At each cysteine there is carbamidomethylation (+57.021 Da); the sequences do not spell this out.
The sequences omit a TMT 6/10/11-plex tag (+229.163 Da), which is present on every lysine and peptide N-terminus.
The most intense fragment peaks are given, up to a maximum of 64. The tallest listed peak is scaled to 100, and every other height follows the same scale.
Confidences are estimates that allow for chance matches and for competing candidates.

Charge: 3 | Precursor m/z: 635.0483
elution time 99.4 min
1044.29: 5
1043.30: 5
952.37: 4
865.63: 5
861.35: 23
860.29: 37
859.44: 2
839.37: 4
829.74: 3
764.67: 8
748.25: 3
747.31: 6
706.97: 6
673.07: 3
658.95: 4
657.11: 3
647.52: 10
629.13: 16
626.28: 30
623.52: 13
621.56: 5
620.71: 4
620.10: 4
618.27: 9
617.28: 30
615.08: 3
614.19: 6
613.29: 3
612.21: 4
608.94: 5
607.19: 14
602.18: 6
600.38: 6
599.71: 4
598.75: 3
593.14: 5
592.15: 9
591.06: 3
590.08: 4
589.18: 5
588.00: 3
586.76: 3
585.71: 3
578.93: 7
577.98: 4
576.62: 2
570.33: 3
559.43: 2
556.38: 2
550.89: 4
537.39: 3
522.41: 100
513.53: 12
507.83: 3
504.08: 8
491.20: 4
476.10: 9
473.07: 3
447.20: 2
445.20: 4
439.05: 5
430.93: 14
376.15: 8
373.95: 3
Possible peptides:
1. SFLGLLPGPSLTDK	0.90
Chemical formula: C83[13C]8H149N17[15N]2O24
Monoisotopic mass: 1902.1232 Da
Error: -0.1 ppm
Backbone bonds with an ion: 5 of 13
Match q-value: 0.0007
Fragment ions:
mz,ion
376.15,y1
430.93,b6²⁺
491.20,y2
513.53,y8-H2O²⁺ or y8-NH3²⁺
522.41,y8²⁺
592.15,y3
626.28,y10-H2O²⁺
629.13,precursor-H2O³⁺
647.52,b11-H2O²⁺
747.31,b5
748.25,b5 M+1
860.29,b6
861.35,b6 M+1
1043.30,y8

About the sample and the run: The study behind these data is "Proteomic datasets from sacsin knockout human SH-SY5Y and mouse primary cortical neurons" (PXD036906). Material from Mus musculus was analysed. Protein cleavage by trypsin. Precursors were fragmented using CID. Fragment m/z values are accurate only to about 0.5.